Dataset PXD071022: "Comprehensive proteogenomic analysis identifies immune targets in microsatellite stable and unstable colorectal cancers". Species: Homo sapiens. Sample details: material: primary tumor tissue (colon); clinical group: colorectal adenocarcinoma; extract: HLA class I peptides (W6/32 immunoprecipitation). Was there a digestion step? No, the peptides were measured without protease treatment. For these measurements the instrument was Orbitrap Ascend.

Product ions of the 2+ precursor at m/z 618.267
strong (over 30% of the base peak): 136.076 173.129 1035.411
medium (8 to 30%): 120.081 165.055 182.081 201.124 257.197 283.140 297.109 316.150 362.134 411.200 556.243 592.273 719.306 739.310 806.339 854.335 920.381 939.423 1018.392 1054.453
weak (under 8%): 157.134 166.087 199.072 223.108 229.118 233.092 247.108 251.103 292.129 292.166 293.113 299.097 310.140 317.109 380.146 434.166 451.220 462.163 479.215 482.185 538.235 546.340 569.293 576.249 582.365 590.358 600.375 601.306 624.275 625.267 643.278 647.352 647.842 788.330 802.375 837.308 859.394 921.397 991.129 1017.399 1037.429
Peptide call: SLDNSYKMDY, near certain, 99%
Mods: none | Formula: C53H78N12O20S | Calculated monoisotopic mass: 1234.5176 Da | Share of listed intensity explained: 63% | Source protein: Caspase-3 (CASP3, P42574) | Taxon: Homo sapiens | Precursor neutral mass: 1234.519 Da | Order taken from the database: S1-L2, K7-M8
Assigned peaks:
173.129 a(2)
1035.411 y(8)
136.076 imm(Y)
182.081 y(1)
1054.453 b(9)
556.243 y(4)
719.306 y(5)
316.150 b(3)
201.124 b(2)
920.381 y(7)
939.423 b(8)
806.339 y(6)
297.109 y(2)
1018.392 y(8)-NH3
229.118 int. LD
251.103 int. SY
223.108 int. SY-CO
1037.429 b(9)-NH3
292.166 int. YK
1017.399 y(8)-H2O
788.330 y(6)-H2O
538.235 y(4)-H2O
233.092 int. SY-H2O
299.097 int. DNS-H2O
317.109 int. DNS